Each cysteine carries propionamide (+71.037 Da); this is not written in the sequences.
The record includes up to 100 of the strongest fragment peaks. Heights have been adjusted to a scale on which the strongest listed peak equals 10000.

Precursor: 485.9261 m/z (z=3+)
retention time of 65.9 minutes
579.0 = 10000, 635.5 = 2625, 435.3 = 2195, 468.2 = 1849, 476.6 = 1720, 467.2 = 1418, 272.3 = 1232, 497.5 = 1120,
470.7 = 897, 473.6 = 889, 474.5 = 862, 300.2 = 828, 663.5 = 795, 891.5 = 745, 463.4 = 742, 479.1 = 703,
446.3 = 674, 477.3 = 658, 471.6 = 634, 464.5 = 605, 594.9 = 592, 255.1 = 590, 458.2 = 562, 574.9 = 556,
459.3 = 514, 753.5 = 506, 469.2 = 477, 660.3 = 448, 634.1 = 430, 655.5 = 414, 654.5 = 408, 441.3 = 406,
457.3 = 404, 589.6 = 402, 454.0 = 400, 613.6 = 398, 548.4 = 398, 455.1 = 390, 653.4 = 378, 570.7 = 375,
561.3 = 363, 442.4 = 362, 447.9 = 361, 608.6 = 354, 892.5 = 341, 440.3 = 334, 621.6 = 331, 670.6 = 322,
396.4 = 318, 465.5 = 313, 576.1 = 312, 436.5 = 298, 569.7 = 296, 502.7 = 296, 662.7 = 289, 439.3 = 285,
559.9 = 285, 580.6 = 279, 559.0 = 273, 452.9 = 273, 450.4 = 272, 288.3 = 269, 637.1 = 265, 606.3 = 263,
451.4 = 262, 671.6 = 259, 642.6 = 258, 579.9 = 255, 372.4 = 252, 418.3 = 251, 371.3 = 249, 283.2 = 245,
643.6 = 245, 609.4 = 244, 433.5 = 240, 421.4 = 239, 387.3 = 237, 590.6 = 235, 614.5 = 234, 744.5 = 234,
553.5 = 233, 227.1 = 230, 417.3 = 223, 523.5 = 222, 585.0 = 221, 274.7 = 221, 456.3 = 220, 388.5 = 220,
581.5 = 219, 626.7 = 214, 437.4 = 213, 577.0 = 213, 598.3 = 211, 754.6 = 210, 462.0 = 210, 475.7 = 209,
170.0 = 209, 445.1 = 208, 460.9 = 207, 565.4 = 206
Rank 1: WLYSDKDIFIR
Probability: 99%
Mods: none; Formula: C70H102N16O18; Theoretical neutral mass: 1454.7558 Da; Protein: Heat shock protein 90 (Heat shock protein HtpG)(High temperature protein G) (htpG, Q18D10); Species: Clostridioides difficile
Identified fragments:
mz,ion
272.3,a2+
288.3,y2+
300.2,b2+
435.3,y3+
497.5,y8++
548.4,y4+
579.0,y9++
635.5,y10++
663.5,y5+

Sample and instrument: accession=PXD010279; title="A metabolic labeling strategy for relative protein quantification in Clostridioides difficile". The analysed material came from Clostridioides difficile 630. The sample: strain: 630Δerm; material: cells; extract: cytosolic protein fraction; medium: brain heart infusion (BHI) complex medium; time: late exponential phase; internal standard: 15N-labelled cells grown on 15N-CDCM. The protein sample was treated with trypsin for digestion. Instrument and fragmentation method: LTQ Orbitrap Velos, CID. Fragment tolerance: 0.5 m/z.